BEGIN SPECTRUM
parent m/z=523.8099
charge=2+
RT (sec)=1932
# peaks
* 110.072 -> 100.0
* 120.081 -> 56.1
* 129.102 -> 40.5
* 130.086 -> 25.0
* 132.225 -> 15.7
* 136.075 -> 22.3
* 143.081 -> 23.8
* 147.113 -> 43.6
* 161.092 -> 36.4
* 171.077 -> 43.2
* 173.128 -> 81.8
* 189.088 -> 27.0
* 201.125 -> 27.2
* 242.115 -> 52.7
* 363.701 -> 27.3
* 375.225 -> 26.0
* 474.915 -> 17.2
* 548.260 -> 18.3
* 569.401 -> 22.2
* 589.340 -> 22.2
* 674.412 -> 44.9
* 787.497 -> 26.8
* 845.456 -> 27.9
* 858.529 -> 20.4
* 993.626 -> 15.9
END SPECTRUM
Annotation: y1-H2O at 129.102; y1-NH3 at 130.086; y1 at 147.113; a2 at 161.092; b2-H2O at 171.077; IS-CO internal at 173.128; b2 at 189.088; IS internal at 201.125; b3-H2O at 242.115; y3 at 375.225; y6 at 674.412; y7 at 787.497; y8 at 858.529
Match: TSAISVLLDK
Confidence: firm
Molecular formula: C46H83N11O16
Error: +3.2 ppm
Matched intensity: 57%
Bonds covered: 5 of 9
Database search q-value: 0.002
Neutral mass: 1045.605 Da
Stretches of unproven order: T1-S2, S5-L7, L8-D9

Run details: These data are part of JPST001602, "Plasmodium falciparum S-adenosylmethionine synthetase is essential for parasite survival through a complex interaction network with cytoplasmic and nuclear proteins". Experimental condition: organism: Plasmodium falciparum; strain: NF54; extract: streptavidin pull-down of biotinylated proteins; method: nanoLC-MS/MS Orbitrap Exploris 480 DDA positive mode. The protein sample was treated with trypsin for digestion. Tandem mass spectra were obtained by HCD.